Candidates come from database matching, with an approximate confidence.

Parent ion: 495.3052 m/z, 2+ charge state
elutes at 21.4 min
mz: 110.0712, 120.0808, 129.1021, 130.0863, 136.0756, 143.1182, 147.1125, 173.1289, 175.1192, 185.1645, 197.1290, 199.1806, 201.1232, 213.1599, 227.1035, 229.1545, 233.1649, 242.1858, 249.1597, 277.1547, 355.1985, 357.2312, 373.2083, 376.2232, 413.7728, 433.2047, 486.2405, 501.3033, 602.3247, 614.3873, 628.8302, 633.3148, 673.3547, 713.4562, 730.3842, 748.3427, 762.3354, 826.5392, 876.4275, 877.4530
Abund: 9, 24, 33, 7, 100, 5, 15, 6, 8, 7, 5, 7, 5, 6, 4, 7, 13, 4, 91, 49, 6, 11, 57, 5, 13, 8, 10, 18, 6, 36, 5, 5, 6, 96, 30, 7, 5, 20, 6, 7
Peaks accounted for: [(147.1125, "y1"), (373.2083, "y3"), (501.3033, "y4"), (614.3873, "y5"), (713.4562, "y6"), (357.2312, "y6^2"), (826.5392, "y7"), (413.7728, "y7^2"), (277.1547, "b2"), (376.2232, "b3"), (129.1021, "y1-H2O"), (130.0863, "y1-NH3"), (355.1985, "y3-H2O"), (249.1597, "a2"), (185.1645, "LV-CO internal"), (213.1599, "LV internal"), (227.1035, "PE internal"), (242.1858, "LK internal"), (136.0756, "imm Y")]
Interpretation: YLVLKPEK
Reliability: 0.99
Modifications: none
Calculated monoisotopic mass: 988.5957 Da
Mass error: +0.1 ppm
Backbone bonds with an ion: 6 of 7
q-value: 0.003
Peptide ends: one end was not made by the enzyme

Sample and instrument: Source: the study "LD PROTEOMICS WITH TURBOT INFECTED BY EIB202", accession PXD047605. Origin (species): Scophthalmus maximus. The sample: material: liver lipid droplets; time: 48 hours post-injection; treatment: PBS injection (control). Cleavage enzyme: trypsin. Recorded with HCD fragmentation (instrument: Q Exactive HF).